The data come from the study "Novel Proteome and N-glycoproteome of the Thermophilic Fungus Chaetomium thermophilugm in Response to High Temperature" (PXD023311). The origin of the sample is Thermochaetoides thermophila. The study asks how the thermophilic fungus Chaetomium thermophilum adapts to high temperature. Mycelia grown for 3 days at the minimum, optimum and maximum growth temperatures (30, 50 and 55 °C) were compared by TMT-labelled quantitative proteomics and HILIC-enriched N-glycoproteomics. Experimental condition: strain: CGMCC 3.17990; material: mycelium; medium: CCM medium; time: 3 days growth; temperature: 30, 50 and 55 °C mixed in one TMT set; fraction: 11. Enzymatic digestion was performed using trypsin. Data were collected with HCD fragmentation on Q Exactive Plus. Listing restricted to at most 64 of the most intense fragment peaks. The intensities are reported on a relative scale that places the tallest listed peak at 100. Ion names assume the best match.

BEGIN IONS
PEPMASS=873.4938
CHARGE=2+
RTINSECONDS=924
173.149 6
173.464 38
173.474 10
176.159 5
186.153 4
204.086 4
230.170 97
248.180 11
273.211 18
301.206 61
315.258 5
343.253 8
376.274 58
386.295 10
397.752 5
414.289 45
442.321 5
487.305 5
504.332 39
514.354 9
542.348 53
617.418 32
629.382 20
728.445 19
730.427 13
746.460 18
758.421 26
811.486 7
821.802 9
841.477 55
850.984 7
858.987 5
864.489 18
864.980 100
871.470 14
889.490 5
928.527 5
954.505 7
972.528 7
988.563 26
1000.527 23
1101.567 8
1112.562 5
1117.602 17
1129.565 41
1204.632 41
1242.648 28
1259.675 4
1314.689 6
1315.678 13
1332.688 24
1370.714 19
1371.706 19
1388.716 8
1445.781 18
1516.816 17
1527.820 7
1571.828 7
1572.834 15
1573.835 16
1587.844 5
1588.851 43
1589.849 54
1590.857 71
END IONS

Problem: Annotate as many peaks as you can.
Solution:
m/z 376.274: y1 +K(+229.16)
m/z 504.332: y2 +Q
m/z 617.418: y3 +L
m/z 746.460: y4 +E
m/z 988.563: y6 +NQ
m/z 1117.602: y7 +E
m/z 1204.632: y8 +S
m/z 1332.688: y9 +Q
m/z 1445.781: y10 +L
m/z 301.206: b1 +(+229.16)-A
m/z 414.289: b2 +L
m/z 542.348: b3 +Q
m/z 629.382: b4 +S
m/z 758.421: b5 +E
m/z 1000.527: b7 +NQ
m/z 1129.565: b8 +E
m/z 1242.648: b9 +L
m/z 1370.714: b10 +Q
m/z 487.305: y2-NH3
m/z 728.445: y4-H2O
m/z 1314.689: y9-H2O
m/z 1315.678: y9-NH3
m/z 273.211: a1
m/z 386.295: a2
m/z 514.354: a3
m/z 730.427: a5
m/z 972.528: a7
m/z 1101.567: a8
m/z 864.489: precursor-H2O++
m/z 864.980: precursor-NH3++
m/z 230.170: tag ion
m/z 1371.706: b10 M+1

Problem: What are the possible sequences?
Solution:
  (+229.16)-ALQSENQELQK(+229.16)	confident, 99%

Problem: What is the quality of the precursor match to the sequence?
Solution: The computed m/z is 873.4935; the error is therefore +0.3 ppm.